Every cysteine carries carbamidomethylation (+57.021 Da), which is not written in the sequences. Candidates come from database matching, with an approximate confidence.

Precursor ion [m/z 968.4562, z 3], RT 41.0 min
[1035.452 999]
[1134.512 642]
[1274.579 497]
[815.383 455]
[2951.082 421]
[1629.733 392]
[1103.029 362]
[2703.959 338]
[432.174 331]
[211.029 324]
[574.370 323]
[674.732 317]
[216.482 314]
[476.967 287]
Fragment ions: 1035.452 y9, 1134.512 y10, 1274.579 b11, 815.383 y15++, 432.174 b4
Candidate: SENTKEEKQAEPAAQQVSQEAQEESK [low]
Observed mass: 2902.347 Da

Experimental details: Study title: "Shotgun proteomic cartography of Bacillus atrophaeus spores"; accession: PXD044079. Sample from Bacillus atrophaeus ATCC 9372. Experimental condition: strain: ATCC 9372; material: spores; extract: SDS-PAGE single band, trypsin digest. The proteins had been digested by trypsin. Note that the instrument was Q Exactive HF.